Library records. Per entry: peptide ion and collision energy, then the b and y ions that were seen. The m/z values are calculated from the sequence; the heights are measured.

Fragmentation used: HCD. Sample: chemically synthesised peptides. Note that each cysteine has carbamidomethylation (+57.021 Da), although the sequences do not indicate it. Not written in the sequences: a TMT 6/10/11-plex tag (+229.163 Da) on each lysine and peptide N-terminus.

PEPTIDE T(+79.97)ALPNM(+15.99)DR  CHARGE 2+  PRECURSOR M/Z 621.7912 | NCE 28
595.305 100% b3
648.277 69% y5
175.119 66% y1
411.184 53% b1
832.398 22% y7
482.221 16% b2
761.361 10% y6
1068.463 8% b7
290.146 6% y2
806.401 5% b5
437.181 2% y3
953.436 2% b6
324.642 1% y5++

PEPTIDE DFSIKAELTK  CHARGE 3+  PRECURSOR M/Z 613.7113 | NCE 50
345.197 100% b1
579.298 83% b3
492.266 43% b2
376.276 41% y1
477.323 28% y2
692.382 23% b4
590.407 18% y3
790.487 16% y5
525.323 9% b5++
625.363 9% b7++
719.450 8% y4
560.842 3% b6++

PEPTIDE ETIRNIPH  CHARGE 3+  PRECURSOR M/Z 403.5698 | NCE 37
422.248 100% b5++
365.226 48% b4++
156.077 29% y1
460.260 15% b2
478.790 14% b6++
253.130 13% y2
359.213 7% b1
573.345 6% b3
527.316 3% b7++
843.489 2% b5

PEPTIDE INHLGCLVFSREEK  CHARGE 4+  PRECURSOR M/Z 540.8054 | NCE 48
457.297 100% b2
343.254 37% b1
594.356 19% b3
297.682 15% b3++
376.276 12% y1
505.318 6% y2
634.361 6% y3
382.734 5% b5++
727.387 5% y10++
562.319 4% y7++
462.750 3% b6++
512.785 3% y6++
354.224 2% b4++
618.861 2% y8++
439.251 1% y5++

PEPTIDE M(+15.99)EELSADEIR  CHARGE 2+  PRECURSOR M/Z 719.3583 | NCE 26
288.203 100% y2
417.246 70% y3
1150.514 65% b8
1021.471 52% b7
175.119 20% y1
803.426 14% y7
635.291 13% b3
1263.598 13% b9
377.206 12% b1
932.468 11% y8
690.342 10% y6
748.375 10% b4
1061.511 10% y9
506.248 4% b2
906.444 3% b6